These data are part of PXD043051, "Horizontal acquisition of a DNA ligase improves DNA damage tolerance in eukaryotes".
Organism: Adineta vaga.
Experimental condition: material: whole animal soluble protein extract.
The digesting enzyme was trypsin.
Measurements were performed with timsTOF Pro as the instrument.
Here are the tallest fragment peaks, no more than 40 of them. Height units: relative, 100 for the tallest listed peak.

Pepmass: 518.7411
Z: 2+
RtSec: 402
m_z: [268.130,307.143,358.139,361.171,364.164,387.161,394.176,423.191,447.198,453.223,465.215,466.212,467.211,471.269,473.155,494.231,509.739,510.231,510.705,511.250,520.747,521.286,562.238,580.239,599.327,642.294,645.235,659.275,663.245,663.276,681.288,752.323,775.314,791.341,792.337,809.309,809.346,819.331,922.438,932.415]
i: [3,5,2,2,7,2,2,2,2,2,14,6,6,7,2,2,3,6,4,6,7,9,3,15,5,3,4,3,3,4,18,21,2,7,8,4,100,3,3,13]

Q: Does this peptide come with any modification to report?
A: Yes, the peptide carries carbamidomethylation on C9.

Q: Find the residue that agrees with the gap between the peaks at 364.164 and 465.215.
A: Spacing 101.051 -> threonine (T), residue mass 101.048.

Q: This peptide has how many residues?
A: Peptide length = 10 residues.

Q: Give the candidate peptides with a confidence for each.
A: NIGATDTGC[+57.0215]K
Conf.: high, 99%
Other contenders: -

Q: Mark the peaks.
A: 268.130 [b3-17], 307.143 [y2], 364.164 [y3], 447.198 [y4-18], 465.215 [y4], 509.739 [p-18^2], 510.231 [p-17^2], 580.239 [y5], 663.276 [y6-18], 681.288 [y6], 752.323 [y7], 791.341 [y8-18], 792.337 [y8-18+i], 809.346 [y8], 922.438 [y9]

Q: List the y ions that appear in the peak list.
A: y2, y3, y4, y5, y6, y7, y8 and y9.

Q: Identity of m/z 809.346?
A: At m/z 809.346: y8, corresponding to the last 8 residues (GATDTGCK), charge 1+.

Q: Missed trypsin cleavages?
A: No missed sites.

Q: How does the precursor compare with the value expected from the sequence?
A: The m/z should be 518.7400 in theory, so the error is +2.1 ppm.